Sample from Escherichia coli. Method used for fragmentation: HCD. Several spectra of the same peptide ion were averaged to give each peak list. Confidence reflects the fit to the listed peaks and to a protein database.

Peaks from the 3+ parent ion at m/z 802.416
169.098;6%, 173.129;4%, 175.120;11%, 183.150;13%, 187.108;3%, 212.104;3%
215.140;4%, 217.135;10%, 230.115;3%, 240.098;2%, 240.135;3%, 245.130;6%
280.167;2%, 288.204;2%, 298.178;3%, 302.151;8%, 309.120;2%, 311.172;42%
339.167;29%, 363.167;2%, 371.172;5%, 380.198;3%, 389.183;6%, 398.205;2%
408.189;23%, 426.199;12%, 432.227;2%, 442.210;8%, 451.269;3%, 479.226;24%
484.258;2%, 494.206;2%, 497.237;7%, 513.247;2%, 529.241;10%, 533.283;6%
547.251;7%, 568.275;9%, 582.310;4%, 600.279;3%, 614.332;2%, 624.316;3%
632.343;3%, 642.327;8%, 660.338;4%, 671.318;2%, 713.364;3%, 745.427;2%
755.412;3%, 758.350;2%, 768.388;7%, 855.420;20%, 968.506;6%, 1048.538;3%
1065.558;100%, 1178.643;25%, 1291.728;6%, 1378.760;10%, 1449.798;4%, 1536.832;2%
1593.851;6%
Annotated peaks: 175.120 y1, 288.204 y2, 451.269 y3, 582.310 y4, 768.388 y5, 855.420 y6, 968.506 y7, 1065.558 y8, 533.283 y8++, 1178.643 y9, 1291.728 y10, 1378.760 y11, 1449.798 y12, 1536.832 y13, 1593.851 y14, 240.098 b3, 339.167 b4, 426.199 b5, 497.237 b6, 568.275 b7, 1048.538 y8-NH3, 408.189 b5-H2O, 479.226 b6-H2O, 212.104 a3, 311.172 a4, 398.205 a5, 169.098 internal-AP, 187.108 internal-VS, 217.135 internal-PF-CO, 230.115 internal-SAA, 240.135 internal-AAP, 245.130 internal-PF, 280.167 internal-PIS-H2O, 298.178 internal-PIS, 302.151 internal-PFG, 363.167 internal-FGSA, 389.183 internal-PFGS, 484.258 internal-PISW, 547.251 internal-PFGSAS
Best hit: Q(-17.03)GAVSAAPFGSASILPISWMYIR 0.99
Mods: cyclisation to pyroglutamate on Q1 | Theoretical neutral mass: 2404.2249 Da | Matched intensity: 83% | Bonds covered: 19 of 22 | Protein: Glycine dehydrogenase (decarboxylating) (gcvP, P33195) | Position in protein: 749-771 | Taxon: Escherichia coli | Order taken from the database: Q1-A3, P8-F9